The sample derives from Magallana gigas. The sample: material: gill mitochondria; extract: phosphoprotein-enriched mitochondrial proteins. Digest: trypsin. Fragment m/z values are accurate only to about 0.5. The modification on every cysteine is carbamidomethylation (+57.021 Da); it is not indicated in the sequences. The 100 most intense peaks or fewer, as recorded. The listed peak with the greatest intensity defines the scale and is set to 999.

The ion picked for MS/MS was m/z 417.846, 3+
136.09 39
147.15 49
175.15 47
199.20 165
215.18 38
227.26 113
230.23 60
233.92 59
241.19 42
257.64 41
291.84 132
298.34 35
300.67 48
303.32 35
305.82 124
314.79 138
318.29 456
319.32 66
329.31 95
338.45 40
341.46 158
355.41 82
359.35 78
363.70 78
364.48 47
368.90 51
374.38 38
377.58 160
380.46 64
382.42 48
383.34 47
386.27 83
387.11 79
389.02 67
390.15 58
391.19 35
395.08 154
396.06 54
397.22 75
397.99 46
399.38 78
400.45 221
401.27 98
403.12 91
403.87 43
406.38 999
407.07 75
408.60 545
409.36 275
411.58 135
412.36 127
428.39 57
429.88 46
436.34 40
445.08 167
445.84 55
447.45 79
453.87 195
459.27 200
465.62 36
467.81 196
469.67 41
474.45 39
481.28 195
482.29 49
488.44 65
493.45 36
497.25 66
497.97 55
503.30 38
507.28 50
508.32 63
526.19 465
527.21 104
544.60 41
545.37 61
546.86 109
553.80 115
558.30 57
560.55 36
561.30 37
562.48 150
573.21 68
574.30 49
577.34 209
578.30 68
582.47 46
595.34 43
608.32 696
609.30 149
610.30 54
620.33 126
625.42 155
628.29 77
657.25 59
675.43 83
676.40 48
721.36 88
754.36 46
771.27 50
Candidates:
1. AAHMMDNYGNK, 95%
Molecular formula: C51H78N16O17S2 | Explained intensity: 11% | Precursor neutral mass: 1250.516 Da | Residues the ladder does not order: A1-D6, G9-N10
Annotated peaks: 136.09 imm Y, 147.15 y(1), 318.29 y(3), 329.31 b(6)++, 386.27 b(7)++, 467.81 b(8)++, 481.28 y(4), 482.29 y(4) M+1, 595.34 y(5), 657.25 b(6)